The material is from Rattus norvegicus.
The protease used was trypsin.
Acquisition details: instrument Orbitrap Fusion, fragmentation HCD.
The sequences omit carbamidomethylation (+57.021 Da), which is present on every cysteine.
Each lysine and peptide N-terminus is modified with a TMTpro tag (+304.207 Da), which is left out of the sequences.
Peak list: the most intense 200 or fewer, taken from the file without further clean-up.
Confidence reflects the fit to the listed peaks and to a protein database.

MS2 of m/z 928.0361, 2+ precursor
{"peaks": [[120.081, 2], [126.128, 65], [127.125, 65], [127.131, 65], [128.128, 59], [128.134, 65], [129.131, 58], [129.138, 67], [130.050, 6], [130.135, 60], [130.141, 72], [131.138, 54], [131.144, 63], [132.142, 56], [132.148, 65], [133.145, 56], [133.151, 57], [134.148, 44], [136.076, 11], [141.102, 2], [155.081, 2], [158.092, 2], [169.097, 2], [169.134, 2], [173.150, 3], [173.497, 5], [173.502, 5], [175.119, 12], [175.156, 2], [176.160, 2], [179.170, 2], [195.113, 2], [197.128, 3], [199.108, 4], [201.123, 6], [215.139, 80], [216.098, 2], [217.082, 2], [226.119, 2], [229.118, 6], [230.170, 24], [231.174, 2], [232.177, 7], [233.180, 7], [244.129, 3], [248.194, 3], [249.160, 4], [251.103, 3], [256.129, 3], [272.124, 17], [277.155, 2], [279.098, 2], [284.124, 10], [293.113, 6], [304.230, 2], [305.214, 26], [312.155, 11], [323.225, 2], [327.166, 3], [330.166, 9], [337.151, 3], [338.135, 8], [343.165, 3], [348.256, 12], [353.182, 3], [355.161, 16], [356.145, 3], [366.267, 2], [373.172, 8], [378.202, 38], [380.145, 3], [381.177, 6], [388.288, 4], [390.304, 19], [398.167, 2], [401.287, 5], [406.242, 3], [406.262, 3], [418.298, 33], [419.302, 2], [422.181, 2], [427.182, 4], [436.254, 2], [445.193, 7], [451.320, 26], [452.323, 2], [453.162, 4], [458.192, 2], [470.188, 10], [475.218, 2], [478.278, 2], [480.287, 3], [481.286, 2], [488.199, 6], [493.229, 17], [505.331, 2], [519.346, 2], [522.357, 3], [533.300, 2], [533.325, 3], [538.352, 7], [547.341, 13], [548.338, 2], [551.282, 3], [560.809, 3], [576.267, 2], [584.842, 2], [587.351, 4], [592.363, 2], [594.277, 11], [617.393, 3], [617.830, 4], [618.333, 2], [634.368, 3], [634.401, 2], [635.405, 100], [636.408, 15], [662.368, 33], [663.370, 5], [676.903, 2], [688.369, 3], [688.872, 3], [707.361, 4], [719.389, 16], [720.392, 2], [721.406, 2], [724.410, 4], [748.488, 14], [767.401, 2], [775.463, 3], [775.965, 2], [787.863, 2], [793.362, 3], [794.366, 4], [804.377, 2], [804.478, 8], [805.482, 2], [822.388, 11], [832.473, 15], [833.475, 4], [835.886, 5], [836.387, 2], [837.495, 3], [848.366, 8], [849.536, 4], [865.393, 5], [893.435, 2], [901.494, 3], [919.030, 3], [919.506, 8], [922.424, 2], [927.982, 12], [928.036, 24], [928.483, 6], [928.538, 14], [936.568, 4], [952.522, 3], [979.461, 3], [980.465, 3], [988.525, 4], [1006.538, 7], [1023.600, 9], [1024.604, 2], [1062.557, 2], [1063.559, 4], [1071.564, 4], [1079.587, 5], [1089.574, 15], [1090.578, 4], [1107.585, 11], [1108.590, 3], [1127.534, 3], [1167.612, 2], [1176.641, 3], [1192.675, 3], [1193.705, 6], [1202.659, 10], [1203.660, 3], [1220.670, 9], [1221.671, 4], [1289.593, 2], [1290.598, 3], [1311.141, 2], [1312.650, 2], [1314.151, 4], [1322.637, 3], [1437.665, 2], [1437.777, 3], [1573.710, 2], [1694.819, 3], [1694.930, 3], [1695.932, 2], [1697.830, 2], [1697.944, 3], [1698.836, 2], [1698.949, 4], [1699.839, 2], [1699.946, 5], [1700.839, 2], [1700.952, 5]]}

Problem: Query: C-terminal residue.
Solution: K, that is, lysine.

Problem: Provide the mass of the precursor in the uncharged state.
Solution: 1854.058 Da, from (m/z − 1.00728) × 2.

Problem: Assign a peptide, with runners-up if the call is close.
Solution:
- IEDGISSTLPSK	99%

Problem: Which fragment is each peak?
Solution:
635.405  y3
130.141  reporter ion
129.138  reporter ion
132.148  reporter ion
126.128  reporter ion
127.131  reporter ion
128.134  reporter ion
127.125  reporter ion
131.144  reporter ion
130.135  reporter ion
128.128  reporter ion
129.131  reporter ion
133.151  reporter ion
132.142  reporter ion
133.145  reporter ion
131.138  reporter ion
134.148  reporter ion
418.298  b1
662.368  b3
305.214  intact tag
451.320  y1
928.036  parent(2+)
390.304  a1
719.389  b4
832.473  b5
1089.574  b8-H2O
636.408  y3 iso1
928.538  parent(2+) iso1
748.488  y4
547.341  b2
1107.585  b8
1202.659  b9-H2O
1220.670  b9
1023.600  y7
804.478  a5
919.506  b6
373.172  internal DGIS
1006.538  b7
538.352  y2
1193.705  y9
663.370  b3 iso1
1079.587  a8
936.568  y6
1221.671  b9 iso1
988.525  b7-H2O
849.536  y5
1090.578  b8-H2O iso1
833.475  b5 iso1
1108.590  b8 iso1
1192.675  a9
1437.777  y11
901.494  b6-H2O
919.030  parent-H2O(2+)
634.368  a3
1203.660  b9-H2O iso1
617.393  y3-H2O
1024.604  y7 iso1
720.392  b4 iso1
419.302  b1 iso1
452.323  y1 iso1
805.482  a5 iso1
519.346  a2

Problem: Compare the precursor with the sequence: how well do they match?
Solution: Taking 928.0370 as the calculated m/z, the error equals -1.0 ppm.

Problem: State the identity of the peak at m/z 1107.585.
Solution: The identity of the m/z 1107.585 peak is b8: the first 8 residues (IEDGISST), charge 1+.

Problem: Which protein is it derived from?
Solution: Leucine zipper protein 1 (Luzp1, Q9ESV1), residues 243 to 254.